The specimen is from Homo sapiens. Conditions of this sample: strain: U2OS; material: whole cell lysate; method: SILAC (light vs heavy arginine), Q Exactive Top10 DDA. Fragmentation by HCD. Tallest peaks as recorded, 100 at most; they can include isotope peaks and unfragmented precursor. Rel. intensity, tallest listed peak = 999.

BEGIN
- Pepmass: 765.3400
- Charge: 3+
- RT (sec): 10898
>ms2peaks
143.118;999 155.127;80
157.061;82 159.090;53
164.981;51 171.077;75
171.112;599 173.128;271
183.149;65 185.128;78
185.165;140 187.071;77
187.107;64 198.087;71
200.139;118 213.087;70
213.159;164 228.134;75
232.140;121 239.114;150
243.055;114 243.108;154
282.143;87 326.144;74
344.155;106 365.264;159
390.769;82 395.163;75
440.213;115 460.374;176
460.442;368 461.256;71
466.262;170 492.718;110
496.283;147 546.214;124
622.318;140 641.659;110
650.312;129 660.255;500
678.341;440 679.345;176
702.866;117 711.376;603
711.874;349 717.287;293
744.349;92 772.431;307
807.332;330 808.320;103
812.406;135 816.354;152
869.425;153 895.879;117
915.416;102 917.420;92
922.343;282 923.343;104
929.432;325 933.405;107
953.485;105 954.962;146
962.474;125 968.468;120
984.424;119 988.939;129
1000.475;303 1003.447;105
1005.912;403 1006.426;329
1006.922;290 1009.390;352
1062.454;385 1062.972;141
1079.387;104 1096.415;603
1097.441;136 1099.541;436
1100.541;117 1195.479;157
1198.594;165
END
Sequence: GILGYTEHQ(deam)VVSSDFNSDTHS, highly likely
PTMs: deamidation on Q9 | Molecular formula: C98H144N26O38 | Source protein: Glyceraldehyde-3-phosphate dehydrogenase (GAPDH, P04406) | Taxon: Homo sapiens | Observed mass: 2292.998 Da | Residues whose order the peaks leave open: G1-I2, G4-Y5, T6-Q9, S17-D18, H20-S21
Annotation:
143.118 a2
1096.415 y10
171.112 b2
660.255 y6
1099.541 b10
1005.912 y18++
1062.454 y19++
1009.390 y9
807.332 y7
1000.475 b9
922.343 y8
1198.594 b11
1195.479 y11
243.108 y2
239.114 internal TH
546.214 y5
895.879 y16++
1100.541 b10 M+1
344.155 y3
923.343 y8 M+1
1079.387 y10-NH3
744.349 b14++
395.163 y7-H2O++
326.144 y3-H2O
187.107 internal VS